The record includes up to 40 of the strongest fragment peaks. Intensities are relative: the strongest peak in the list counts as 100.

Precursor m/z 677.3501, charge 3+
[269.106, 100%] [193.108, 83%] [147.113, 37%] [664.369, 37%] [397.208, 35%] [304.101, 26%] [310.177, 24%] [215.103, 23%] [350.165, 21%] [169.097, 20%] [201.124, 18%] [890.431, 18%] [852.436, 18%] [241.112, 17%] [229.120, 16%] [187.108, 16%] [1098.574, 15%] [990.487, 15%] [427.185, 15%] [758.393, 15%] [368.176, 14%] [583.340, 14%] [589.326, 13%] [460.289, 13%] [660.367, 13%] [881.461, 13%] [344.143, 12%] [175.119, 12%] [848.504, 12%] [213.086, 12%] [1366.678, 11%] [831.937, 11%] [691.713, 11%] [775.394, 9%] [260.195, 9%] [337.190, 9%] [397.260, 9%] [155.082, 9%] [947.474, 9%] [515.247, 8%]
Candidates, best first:
1. HMVFPRPVC(cam)LEPGISYK: 0.90
Chemical formula: C93H144N24O23S2; Error: +0.4 ppm; Source protein: Laminin subunit beta-2 (LAMB2, E1BDK6); Location: 678-694; Residues the ladder does not order: H1-M2, P5-E11, P12-I14
Matched peaks:
147.113,y1
155.082,int PG
201.124,int IS
241.112,a2
269.106,b2
310.177,y2
350.165,b3-H2O
368.176,b3
397.208,y3
515.247,b4
664.369,y6
758.393,y13++
775.394,y7-H2O
831.937,y14++
852.436,b15-NH3++
881.461,y15++
1366.678,b11

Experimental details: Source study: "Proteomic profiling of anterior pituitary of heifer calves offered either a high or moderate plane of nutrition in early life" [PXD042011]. The origin of the sample is Bos taurus. Sample details: material: anterior pituitary; time: 21 weeks of age. The protease here was trypsin. The instrument was Q Exactive HF, and the fragmentation method was HCD.